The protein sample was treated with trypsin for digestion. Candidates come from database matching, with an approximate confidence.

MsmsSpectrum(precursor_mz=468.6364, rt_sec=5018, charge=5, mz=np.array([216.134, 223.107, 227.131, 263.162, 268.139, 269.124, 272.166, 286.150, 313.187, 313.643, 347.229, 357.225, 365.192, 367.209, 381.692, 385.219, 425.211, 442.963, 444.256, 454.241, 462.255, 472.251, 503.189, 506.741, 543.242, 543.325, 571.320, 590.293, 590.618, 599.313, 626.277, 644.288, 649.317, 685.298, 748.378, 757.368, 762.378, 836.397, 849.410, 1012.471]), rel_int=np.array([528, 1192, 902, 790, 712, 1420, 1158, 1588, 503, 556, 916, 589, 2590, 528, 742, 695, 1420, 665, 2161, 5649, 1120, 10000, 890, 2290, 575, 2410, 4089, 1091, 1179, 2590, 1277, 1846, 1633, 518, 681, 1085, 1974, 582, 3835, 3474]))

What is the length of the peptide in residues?
The peptide has 20 residues.

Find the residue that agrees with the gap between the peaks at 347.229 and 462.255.
Taking the difference yields 115.026, in agreement with aspartate (D), residue mass 115.027.

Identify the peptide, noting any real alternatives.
{"ERVSVPSKDDTIYSYHDSIK": 0.99}

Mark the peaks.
[(347.23, "y3"), (462.26, "y4"), (599.31, "y5"), (762.38, "y6"), (381.69, "y6^2"), (849.41, "y7"), (425.21, "y7^2"), (1012.47, "y8"), (506.74, "y8^2"), (836.40, "y14^2"), (286.15, "b2"), (385.22, "b3"), (472.25, "b4"), (571.32, "b5"), (268.14, "b2-18"), (269.12, "b2-17"), (367.21, "b3-18"), (454.24, "b4-18"), (357.23, "a3"), (444.26, "a4"), (543.33, "a5"), (216.13, "internal-SK"), (313.19, "internal-PSK"), (503.19, "internal-SYHD"), (543.24, "internal-PSKDD"), (644.29, "internal-PSKDDT")]